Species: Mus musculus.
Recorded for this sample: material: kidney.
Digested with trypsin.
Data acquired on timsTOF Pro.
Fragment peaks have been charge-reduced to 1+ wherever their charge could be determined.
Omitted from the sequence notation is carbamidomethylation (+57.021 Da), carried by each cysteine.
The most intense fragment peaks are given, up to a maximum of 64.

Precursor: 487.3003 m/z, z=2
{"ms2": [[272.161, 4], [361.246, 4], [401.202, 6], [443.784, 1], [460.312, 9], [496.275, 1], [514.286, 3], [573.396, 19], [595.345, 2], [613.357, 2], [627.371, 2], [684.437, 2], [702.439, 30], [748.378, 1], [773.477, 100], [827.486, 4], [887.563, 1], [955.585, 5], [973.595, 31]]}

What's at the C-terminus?
K = lysine.

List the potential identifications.
SLAEIVK[+86.0368]K (prob. 0.90)

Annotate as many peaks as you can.
272.161 is b3, 361.246 is y2, 401.202 is b4, 443.784 is y7^2+, 460.312 is y3, 496.275 is b5-H2O, 514.286 is b5, 573.396 is y4, 595.345 is b6-H2O, 613.357 is b6, 702.439 is y5, 773.477 is y6, 827.486 is b7, 973.595 is precursor

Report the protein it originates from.
V-type proton ATPase subunit C 1 (Atp6v1c1, Q9Z1G3), residues 165 to 172.

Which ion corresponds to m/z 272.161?
m/z 272.161 is assigned as b3, that is, the first 3 residues (SLA), charge 1+.

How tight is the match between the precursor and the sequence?
The m/z calculates to 487.3000, so the error is +0.5 ppm.

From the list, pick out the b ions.
b3, b4, b5, b6 and b7.